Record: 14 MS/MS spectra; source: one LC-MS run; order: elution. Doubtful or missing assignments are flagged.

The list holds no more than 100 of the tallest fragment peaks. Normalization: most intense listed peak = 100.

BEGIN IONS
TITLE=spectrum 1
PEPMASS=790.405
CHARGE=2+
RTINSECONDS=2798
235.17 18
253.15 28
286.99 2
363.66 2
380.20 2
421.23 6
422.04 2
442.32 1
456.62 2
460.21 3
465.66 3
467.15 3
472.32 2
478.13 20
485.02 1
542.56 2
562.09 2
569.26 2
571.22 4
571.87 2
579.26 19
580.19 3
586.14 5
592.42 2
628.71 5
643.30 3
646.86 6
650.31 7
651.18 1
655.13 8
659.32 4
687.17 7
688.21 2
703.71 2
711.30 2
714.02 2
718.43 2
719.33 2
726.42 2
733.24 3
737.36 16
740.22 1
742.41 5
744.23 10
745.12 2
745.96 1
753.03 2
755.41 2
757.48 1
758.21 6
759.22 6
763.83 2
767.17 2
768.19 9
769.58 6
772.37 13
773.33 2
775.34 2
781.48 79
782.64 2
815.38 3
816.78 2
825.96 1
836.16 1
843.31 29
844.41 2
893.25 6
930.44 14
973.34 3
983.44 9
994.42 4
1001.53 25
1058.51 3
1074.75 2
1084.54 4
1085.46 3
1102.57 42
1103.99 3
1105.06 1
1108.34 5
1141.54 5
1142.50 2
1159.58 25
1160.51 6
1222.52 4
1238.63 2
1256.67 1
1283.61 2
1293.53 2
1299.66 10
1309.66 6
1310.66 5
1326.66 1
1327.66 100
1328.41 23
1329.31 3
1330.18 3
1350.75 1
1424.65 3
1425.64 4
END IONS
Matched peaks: y2 +PH 253.15; y4 +PA 421.23; y5 +G 478.13; y6 +T 579.26; y7 +A 650.31; y8 +S 737.36; y11 +TGV 994.42; y13 +NN 1222.52; b6 744.23; b7 +V 843.31; b8 +S 930.44; b9 +A 1001.53; b10 +T 1102.57; b11 +G 1159.58; b12 +P 1256.67; b13 +A 1327.66; b14 +P 1424.65; y2-H2O 235.17; y5-H2O 460.21; b6-H2O 726.42; b9-H2O 983.44; b10-H2O 1084.54; b11-H2O 1141.54; b13-H2O 1309.66; a5 659.32; a13 1299.66; prec-H2O^2+ 781.48; y4 isotope 422.04; y6 isotope 580.19; y7 isotope 651.18; b6 isotope 745.12; b7 isotope 844.41; b11 isotope 1160.51; b14 isotope 1425.64
Peptide call: (+229.16)-GANNTGVSATGPAPH
Conf.: 99%
Alternatives: none

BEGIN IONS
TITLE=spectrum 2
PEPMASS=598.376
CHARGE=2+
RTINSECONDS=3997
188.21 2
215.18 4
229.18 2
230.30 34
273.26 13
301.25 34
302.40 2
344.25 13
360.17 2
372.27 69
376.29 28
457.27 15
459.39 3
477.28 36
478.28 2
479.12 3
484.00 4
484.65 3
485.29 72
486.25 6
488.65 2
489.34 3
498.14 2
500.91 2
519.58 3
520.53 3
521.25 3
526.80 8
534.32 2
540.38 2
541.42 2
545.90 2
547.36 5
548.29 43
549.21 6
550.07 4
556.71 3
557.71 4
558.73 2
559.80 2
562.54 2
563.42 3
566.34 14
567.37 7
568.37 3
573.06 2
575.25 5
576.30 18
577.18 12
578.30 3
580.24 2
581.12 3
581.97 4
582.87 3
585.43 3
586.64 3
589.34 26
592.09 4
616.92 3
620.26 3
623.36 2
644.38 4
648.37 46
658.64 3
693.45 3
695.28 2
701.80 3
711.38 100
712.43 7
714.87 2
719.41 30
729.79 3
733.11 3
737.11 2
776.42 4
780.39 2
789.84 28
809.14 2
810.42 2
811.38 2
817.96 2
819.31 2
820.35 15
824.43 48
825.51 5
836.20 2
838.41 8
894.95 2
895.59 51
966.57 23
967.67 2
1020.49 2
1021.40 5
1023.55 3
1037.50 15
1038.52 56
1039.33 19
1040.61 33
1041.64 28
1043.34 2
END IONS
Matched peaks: y1 +K(+229.16) 376.29; y2 +T 477.28; y3 +A 548.29; y4 +Y 711.38; y5 +I 824.43; y6 +A 895.59; b1 +(+229.16)-A 301.25; b2 +A 372.27; b3 +I 485.29; b4 +Y 648.37; b5 +A 719.41; b6 +T 820.35; y4-H2O 693.45; a1 273.26; a2 344.25; a3 457.27; prec-H2O^2+ 589.34; y2 isotope 478.28; b3 isotope 486.25; y3 isotope 549.21; y4 isotope 712.43; y5 isotope 825.51
Peptide call: (+229.16)-AAIYATK(+229.16)
Conf.: 99%
Alternatives: none

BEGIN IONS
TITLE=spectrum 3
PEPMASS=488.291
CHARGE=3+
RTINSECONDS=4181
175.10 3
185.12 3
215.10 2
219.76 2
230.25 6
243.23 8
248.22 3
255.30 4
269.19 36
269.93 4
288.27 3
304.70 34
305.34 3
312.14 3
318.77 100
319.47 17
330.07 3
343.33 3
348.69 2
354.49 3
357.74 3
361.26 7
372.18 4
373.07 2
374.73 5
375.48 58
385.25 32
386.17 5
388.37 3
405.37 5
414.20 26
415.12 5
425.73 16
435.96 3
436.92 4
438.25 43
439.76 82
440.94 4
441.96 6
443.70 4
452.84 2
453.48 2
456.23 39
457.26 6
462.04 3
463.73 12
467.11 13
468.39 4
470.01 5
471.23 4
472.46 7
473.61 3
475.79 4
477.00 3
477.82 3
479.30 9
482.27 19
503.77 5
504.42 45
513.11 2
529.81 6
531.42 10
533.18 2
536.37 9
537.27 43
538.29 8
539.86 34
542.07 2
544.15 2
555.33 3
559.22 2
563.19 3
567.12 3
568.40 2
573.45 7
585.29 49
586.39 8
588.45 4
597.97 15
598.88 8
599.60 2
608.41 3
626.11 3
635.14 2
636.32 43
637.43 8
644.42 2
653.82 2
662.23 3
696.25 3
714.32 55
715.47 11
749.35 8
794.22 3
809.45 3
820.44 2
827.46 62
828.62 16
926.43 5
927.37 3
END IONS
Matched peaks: y1 +R 175.10; y3 +PL 385.25; y4 +A 456.23; y5 +E 585.29; y6 +E 714.32; y7 +L 827.46; y7^2+ 414.20; y8 +V 926.43; y8^2+ 463.73; b2 +(+229.16)-AH 438.25; b3 +V 537.27; b3^2+ 269.19; b4 +V 636.32; b4^2+ 318.77; b5 +L 749.35; b5^2+ 375.48; b6^2+ +E 439.76; b7^2+ +E 504.42; b8^2+ +A 539.86; prec-H2O^3+ 482.27; y3 isotope 386.17; y4 isotope 457.26; b3 isotope 538.29; y5 isotope 586.39; b4 isotope 637.43; y6 isotope 715.47; y7 isotope 828.62; y8 isotope 927.37
Peptide call: (+229.16)-AHVVLEEAPLR
Conf.: 99%
Alternatives: none

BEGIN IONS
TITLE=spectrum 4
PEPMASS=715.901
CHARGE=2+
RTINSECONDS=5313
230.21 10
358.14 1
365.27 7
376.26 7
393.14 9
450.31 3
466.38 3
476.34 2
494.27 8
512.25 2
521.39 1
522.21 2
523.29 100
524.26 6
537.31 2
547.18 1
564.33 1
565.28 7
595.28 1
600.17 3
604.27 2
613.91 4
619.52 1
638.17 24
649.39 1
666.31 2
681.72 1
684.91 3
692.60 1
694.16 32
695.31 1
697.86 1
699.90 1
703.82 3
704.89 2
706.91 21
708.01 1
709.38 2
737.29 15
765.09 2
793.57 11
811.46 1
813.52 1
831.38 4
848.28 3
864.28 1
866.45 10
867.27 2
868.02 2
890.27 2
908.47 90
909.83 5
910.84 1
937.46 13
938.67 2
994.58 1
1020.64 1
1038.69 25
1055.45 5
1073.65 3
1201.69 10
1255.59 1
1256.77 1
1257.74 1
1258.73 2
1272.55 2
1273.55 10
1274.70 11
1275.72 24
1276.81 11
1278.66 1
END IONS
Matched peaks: y1 +K(+229.16) 376.26; y2 +F 523.29; y3 +D 638.17; y4 +V 737.29; y5 +Q(+0.98) 866.45; y6 +A 937.46; y7 +T 1038.69; b1 +(+229.16)-Y 393.14; b2 +T 494.27; b3 +A 565.28; b4 +Q(+0.98) 694.16; b5 +V 793.57; b6 +D 908.47; b7 +F 1055.45; y5-H2O 848.28; b2-H2O 476.34; a1 365.27; a2 466.38; prec-H2O^2+ 706.91; y2 isotope 524.26; b4 isotope 695.31; y5 isotope 867.27
Peptide call: (+229.16)-YTAQ(+0.98)VDFK(+229.16)
Conf.: 99%
Alternatives: none

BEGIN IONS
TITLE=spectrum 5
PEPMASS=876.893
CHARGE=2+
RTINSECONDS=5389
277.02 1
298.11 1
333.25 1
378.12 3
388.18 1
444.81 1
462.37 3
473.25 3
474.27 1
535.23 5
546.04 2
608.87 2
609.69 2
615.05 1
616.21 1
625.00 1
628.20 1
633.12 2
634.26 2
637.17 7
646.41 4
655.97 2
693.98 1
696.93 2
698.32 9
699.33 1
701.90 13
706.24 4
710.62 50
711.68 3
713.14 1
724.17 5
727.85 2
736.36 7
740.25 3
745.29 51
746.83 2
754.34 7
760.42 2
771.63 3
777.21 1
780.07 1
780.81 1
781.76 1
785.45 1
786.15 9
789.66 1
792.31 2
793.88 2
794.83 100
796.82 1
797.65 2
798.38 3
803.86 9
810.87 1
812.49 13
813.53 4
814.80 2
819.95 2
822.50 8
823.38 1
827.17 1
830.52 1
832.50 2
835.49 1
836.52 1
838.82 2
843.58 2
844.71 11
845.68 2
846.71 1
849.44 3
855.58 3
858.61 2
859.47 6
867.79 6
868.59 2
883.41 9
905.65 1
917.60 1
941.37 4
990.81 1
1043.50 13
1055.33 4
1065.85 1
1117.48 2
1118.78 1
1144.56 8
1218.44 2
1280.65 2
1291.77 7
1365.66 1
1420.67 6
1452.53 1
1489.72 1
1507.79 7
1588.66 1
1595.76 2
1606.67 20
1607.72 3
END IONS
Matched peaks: y4 462.37; y6 +TM(+15.99) 710.62; y8 +AC(+57.02) 941.37; y9 +N 1055.33; b3 +(+229.16)-ASF 535.23; b4 +Y 698.32; b5 +N 812.49; b6 +A 883.41; b7 +C(+57.02) 1043.50; b8 +T 1144.56; b9 +M(+15.99) 1291.77; b10 +E 1420.67; b11 +S 1507.79; b12 +V 1606.67; a6 855.58; b4 isotope 699.33; y6 isotope 711.68; b5 isotope 813.53; b12 isotope 1607.72
Peptide call: (+229.16)-ASFYNAC(+57.02)TM(+15.99)ESVQ
Conf.: 99%
Alternatives: none

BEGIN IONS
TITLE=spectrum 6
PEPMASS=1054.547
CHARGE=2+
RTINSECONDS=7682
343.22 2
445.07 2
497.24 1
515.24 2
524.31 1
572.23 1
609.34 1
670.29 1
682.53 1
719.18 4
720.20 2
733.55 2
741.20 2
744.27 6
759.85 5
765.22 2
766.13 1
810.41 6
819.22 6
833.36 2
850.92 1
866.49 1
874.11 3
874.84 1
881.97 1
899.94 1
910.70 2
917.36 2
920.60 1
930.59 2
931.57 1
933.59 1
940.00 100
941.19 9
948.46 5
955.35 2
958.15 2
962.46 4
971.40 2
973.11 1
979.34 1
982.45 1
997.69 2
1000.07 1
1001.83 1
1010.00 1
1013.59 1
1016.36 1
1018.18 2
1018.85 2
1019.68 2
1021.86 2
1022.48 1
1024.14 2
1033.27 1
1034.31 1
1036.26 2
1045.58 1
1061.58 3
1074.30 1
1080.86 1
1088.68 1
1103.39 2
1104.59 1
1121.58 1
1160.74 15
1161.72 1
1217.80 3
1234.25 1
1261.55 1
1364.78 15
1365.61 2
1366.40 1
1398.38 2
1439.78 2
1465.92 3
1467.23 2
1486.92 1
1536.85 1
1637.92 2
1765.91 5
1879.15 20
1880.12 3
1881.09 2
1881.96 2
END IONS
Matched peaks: y3 +IPN 343.22; y7 744.27; y9 +GF 948.46; b2 +(+229.16)-QS 445.07; b6 962.46; b7 +V 1061.58; b8 +V 1160.74; b9 +G 1217.80; b10 +F 1364.78; b11 +T 1465.92; b14 +ATQ 1765.91; b15 +I 1879.15; y9-H2O 930.59; b8 isotope 1161.72; b10 isotope 1365.61; b15 isotope 1880.12
Peptide call: (+229.16)-QSPQYEVVGFTATQIPN
Conf.: 99%
Alternatives: none

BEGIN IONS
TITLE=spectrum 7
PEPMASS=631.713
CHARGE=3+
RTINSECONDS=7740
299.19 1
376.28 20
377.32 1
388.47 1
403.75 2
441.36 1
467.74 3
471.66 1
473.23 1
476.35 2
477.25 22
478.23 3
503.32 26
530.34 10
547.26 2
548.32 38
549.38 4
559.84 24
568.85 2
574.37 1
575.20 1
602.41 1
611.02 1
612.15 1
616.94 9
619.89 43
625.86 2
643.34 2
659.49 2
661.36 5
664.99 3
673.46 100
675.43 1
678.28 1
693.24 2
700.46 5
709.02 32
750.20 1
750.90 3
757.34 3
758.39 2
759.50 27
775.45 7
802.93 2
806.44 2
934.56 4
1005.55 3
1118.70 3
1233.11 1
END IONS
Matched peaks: y1 +K(+229.16) 376.28; y2 +T 477.25; y3 +A 548.32; y4 +I 661.36; y5 +N 775.45; b4 693.24; b5 +L 806.44; b5^2+ 403.75; b6 +Q 934.56; b6^2+ 467.74; b7 +A 1005.55; b7^2+ 503.32; b8 +L 1118.70; b8^2+ 559.84; b9^2+ +N 616.94; b10^2+ +I 673.46; b11^2+ +A 709.02; y3-H2O 530.34; b12^2+ or y12-H2O^2+ 759.50; prec-H2O^3+ 625.86; y1 isotope 377.32; y2 isotope 478.23; y3 isotope 549.38
Peptide call: (+229.16)-QTSFLQALNIATK(+229.16)
Conf.: 99%
Alternatives: none

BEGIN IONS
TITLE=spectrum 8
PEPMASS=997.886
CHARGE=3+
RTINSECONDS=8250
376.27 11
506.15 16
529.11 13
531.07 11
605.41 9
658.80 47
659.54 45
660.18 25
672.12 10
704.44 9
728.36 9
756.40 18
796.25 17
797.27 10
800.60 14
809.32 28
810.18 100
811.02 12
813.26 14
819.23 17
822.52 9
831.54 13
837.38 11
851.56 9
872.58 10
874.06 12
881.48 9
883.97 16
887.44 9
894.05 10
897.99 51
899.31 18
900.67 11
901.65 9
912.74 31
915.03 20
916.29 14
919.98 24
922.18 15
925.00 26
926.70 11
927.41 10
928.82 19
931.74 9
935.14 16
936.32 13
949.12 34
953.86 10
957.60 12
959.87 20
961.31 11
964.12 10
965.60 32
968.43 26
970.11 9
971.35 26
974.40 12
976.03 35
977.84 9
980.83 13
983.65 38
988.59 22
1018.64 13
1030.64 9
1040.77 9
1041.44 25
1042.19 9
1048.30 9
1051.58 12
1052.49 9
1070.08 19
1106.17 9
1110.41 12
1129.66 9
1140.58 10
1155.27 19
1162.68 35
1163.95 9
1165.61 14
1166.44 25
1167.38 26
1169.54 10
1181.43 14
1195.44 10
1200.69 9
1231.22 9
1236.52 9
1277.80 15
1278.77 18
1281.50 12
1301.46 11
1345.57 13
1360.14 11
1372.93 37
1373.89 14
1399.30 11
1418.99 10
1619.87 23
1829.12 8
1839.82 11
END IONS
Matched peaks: y6 658.80; y9 +AGT 887.44; y12 +VGP 1140.58; y13 +H 1277.80; y16^2+ +PPF 810.18; y18 +PL 1829.12; y18^2+ 915.03; y21^2+ +PVL 1070.08; b5 659.54; b6 +P 756.40; b10 1162.68; b12 +PL 1372.93; b17^2+ 976.03; b12 isotope 1373.89
Peptide call: (+229.16)-DADGAPPPVLPLPPFHVGPAGTELAVAR at M+1
Conf.: 90%
Alternatives: none

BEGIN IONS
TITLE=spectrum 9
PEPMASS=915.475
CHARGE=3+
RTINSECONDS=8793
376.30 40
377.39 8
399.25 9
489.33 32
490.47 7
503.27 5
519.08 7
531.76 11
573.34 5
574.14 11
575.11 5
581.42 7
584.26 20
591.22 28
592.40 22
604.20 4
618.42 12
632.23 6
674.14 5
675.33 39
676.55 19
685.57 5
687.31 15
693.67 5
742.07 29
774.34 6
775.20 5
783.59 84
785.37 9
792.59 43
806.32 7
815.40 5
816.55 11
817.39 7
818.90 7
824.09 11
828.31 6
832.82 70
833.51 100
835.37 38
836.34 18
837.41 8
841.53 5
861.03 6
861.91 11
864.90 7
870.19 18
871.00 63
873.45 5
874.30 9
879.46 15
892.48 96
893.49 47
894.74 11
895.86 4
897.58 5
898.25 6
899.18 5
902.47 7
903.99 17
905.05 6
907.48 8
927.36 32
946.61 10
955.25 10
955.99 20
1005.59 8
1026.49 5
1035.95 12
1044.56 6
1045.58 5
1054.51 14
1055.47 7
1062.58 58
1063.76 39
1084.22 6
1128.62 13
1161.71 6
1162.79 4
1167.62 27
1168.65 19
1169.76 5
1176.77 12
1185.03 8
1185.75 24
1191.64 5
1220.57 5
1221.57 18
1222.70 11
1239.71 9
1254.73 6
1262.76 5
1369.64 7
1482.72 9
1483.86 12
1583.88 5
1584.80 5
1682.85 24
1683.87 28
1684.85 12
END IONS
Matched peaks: y1 +K(+229.16) 376.30; y2 +L 489.33; y3 +Q(+0.98) 618.42; y4 +G 675.33; y5 +C(+57.02) 835.37; y6 +G 892.48; y7 +L 1005.59; y8 +G 1062.58; y8^2+ 531.76; y9 +V 1161.71; y9^2+ 581.42; y10 +T 1262.76; b3 +(+229.16)-SGE 503.27; b4 +T 604.20; b6 +SD 806.32; b7 +T 907.48; b8 +F 1054.51; b9 +I 1167.62; b9^2+ 584.26; b10 +S 1254.73; b11 +D 1369.64; b11^2+ 685.57; b12 +L 1482.72; b12^2+ 742.07; b13 +T 1583.88; b13^2+ 792.59; b14 +V 1682.85; b16^2+ +GL 927.36; b18^2+ +GC(+57.02) 1035.95; b20^2+ +GQ(+0.98) 1128.62; b21^2+ +L 1185.03; y8-H2O 1044.56; b13-H2O^2+ 783.59; b14-H2O^2+ 832.82; b17-H2O^2+ 946.61; a7 879.46; y1 isotope 377.39; y2 isotope 490.47; y5 isotope 836.34; y6 isotope 893.49; b8 isotope 1055.47; y8 isotope 1063.76; y9 isotope 1162.79; b9 isotope 1168.65; b13 isotope 1584.80; b14 isotope 1683.87
Peptide call: (+229.16)-SGETSDTFISDLTVGLGC(+57.02)GQ(+0.98)LK(+229.16)
Conf.: 99%
Alternatives: none

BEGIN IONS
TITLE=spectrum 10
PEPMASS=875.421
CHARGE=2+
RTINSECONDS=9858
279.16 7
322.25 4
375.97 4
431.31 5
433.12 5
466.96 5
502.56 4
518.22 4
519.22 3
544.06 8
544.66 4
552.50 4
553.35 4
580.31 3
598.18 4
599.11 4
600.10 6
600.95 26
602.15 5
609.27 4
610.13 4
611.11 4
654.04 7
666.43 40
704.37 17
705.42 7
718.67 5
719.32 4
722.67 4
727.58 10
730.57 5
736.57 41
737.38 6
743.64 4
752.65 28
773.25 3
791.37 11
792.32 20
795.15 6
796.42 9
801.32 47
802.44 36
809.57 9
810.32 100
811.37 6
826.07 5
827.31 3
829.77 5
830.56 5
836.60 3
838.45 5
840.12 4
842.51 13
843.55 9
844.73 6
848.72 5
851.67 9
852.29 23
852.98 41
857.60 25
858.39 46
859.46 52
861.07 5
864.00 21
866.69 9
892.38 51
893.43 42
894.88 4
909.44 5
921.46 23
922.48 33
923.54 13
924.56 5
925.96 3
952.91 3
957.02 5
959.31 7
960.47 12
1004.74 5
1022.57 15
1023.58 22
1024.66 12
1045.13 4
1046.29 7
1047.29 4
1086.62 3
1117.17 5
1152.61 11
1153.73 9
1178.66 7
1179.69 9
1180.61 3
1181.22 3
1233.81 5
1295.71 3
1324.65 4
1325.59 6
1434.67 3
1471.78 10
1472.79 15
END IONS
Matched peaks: y2 +FL 279.16; y5 +GDF 598.18; y7 +PY 858.39; y8 +T 959.31; b3 +(+229.16)-SGG 431.31; b4 +S 518.22; b5 +W 704.37; b6 +S 791.37; b7 +T 892.38; b9 +PY 1152.61; b11 +GD 1324.65; b12 +F 1471.78; y5-H2O 580.31; b6-H2O 773.25; prec-H2O^2+ 866.69; b5 isotope 705.42; b9 isotope 1153.73
Peptide call: (+229.16)-SGGSWSTPYGDFFL
Conf.: 80%
Alternatives: none

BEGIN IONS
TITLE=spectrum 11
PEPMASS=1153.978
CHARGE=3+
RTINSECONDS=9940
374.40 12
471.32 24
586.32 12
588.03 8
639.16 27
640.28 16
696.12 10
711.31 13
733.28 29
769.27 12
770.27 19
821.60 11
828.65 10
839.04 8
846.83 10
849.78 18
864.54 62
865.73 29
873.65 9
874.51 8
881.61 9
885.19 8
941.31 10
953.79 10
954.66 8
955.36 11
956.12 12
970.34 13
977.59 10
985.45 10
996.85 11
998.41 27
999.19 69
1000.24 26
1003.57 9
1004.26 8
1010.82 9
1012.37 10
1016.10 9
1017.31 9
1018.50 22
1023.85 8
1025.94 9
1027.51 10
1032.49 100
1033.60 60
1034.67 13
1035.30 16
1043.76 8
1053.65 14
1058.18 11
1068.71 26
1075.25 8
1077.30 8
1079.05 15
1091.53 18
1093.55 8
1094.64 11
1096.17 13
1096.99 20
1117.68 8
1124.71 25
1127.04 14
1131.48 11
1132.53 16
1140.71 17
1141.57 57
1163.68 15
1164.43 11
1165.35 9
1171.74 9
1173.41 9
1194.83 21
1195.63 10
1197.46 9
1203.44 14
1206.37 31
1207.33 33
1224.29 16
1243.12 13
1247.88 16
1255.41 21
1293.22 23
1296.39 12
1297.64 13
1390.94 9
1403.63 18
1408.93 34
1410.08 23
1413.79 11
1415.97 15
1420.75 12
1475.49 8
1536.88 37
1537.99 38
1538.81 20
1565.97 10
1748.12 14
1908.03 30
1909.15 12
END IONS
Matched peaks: y4 471.32; y8 864.54; y10 +PA 1032.49; y19^2+ 1025.94; b4 586.32; b6 +IE 828.65; b10 1194.83; b12 +TL 1408.93; b14 +GA 1536.88; b18^2+ 1012.37; b20^2+ +QE 1140.71; b12-H2O 1390.94; y3 or a2 374.40; y8 isotope 865.73; y10 isotope 1033.60; b10 isotope 1195.63; b12 isotope 1410.08; b14 isotope 1537.99
Peptide call: (+229.16)-ATALIEGLPVTLGAPIYIQEM(+15.99)PAPQPAPQAR at M+1
Conf.: 90%
Alternatives: none

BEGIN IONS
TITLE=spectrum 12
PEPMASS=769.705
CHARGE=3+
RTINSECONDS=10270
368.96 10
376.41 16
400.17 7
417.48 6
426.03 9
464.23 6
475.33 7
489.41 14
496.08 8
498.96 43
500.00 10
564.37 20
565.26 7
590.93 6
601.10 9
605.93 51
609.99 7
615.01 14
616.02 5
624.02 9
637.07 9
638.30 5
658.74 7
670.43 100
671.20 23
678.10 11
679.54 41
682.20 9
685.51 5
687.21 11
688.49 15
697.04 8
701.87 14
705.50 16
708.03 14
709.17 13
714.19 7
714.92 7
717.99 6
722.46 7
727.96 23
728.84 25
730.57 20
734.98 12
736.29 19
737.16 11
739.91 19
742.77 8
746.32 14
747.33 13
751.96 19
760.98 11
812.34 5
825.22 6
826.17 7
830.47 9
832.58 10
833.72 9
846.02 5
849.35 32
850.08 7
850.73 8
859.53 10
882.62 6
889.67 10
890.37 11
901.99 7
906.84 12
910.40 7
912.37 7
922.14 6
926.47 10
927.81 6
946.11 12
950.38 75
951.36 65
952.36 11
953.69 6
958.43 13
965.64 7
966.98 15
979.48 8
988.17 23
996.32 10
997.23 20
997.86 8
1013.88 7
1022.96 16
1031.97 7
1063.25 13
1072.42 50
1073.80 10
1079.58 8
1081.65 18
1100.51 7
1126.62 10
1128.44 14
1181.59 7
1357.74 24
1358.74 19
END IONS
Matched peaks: y4 496.08; y8 950.38; b4 736.29; b5 +L 849.35; b6^2+ +F 498.96; b8^2+ +MT 615.01; b9^2+ +E 679.54; b10^2+ +P 727.96; b13^2+ +IDE 906.84; b14^2+ +Y 988.17; b8-H2O^2+ 605.93; b9-H2O^2+ 670.43; b16-H2O^2+ 1072.42; b4 isotope 737.16
Peptide call: (+229.16)-DYEVLFMTEPIDEYSVQ
Conf.: 90%
Alternatives: none

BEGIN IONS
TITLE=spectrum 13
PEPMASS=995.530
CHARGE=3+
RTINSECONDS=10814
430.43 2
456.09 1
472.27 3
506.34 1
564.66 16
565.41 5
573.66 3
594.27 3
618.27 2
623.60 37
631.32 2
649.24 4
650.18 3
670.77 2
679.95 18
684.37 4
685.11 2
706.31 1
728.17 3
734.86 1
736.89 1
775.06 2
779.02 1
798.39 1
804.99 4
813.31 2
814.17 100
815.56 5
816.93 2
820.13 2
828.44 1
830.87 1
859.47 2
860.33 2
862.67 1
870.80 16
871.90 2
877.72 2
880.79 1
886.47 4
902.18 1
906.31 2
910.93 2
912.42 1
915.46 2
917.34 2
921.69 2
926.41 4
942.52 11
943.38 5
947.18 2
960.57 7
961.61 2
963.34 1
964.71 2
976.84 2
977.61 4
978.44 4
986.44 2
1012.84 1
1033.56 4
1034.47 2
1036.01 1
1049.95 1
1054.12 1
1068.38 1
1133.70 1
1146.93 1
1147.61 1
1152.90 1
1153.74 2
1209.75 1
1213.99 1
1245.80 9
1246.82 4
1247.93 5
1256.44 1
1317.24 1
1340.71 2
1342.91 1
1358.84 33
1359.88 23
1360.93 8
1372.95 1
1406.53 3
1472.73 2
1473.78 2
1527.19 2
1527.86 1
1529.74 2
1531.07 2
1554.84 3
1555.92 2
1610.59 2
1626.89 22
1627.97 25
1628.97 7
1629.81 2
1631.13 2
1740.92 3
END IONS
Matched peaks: y6 684.37; y8 +SN(+0.98) 886.47; y9 +F 1033.56; y13 1472.73; y15 +PG 1626.89; y15^2+ 814.17; y16^2+ +I 870.80; y23^2+ 1247.93; b4 649.24; b6 +PL 859.47; b7 +T 960.57; b9 +WV 1245.80; b9^2+ 623.60; b10 +I 1358.84; b7-H2O 942.52; b7-H2O isotope 943.38; b7 isotope 961.61; y9 isotope 1034.47; b9 isotope 1246.82; b10 isotope 1359.88; y13 isotope 1473.78; y15 isotope 1627.97
Peptide call: (+229.16)-FNGTPLTWVIPGPDQVFSN(+0.98)GPELLR
Conf.: 85%
Alternatives: none

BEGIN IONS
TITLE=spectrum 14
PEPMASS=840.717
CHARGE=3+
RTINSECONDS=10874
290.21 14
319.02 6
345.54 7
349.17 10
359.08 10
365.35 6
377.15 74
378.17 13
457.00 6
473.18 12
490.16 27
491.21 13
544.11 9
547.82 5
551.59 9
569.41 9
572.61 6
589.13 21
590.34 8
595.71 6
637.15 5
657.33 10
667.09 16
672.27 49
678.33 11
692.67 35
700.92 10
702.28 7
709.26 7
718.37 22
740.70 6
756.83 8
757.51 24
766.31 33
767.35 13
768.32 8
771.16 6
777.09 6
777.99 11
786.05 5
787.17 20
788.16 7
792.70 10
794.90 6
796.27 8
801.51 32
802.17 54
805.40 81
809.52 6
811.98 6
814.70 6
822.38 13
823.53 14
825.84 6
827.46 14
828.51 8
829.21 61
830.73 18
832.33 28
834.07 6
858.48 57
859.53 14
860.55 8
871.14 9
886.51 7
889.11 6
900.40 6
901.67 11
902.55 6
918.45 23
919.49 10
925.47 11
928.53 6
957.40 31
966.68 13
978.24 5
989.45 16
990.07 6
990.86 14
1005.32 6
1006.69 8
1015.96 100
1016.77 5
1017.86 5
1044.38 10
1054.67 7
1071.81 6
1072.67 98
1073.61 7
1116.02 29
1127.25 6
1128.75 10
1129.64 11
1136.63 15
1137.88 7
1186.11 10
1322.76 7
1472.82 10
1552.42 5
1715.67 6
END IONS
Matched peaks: y2 +DR 290.21; y3 +S 377.15; y4 +L 490.16; y6 +EV 718.37; y7 +S 805.40; y8 +L 918.45; y9 +A 989.45; y10 +F 1136.63; b2 +(+229.16)-DQ 473.18; b3 +A 544.11; b4 +Q 672.27; b5 +C(+57.02) 832.33; b8 +GSC(+47.98) 1127.25; b9^2+ +W 657.33; b10^2+ +A 692.67; b11^2+ +F 766.31; b12^2+ +A 802.17; b13 +L 1715.67; b13^2+ 858.48; b15^2+ +SE 966.68; b16^2+ +V 1015.96; b17^2+ +L 1072.67; b18^2+ +S 1116.02; y3-H2O 359.08; y8-H2O 900.40; b11-H2O^2+ 757.51; b12-H2O^2+ 792.70; b15-H2O^2+ 957.40; y3 isotope 378.17; y8 isotope 919.49
Peptide call: (+229.16)-DQAQC(+57.02)GSC(+47.98)WAFALSEVLSDR
Conf.: 85%
Alternatives: none

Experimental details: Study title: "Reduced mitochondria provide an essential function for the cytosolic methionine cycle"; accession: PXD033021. The sample under study is from Paratrimastix pyriformis. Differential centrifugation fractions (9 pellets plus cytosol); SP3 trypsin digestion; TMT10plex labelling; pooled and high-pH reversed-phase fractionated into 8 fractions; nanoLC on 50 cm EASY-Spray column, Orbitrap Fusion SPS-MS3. The sample: material: cells; tmt channels: differential centrifugation subcellular fractions (LOPIT). Digestion was done with trypsin. Note that the data were acquired on Orbitrap Fusion with CID fragmentation. Fragment m/z values are accurate only to about 0.5.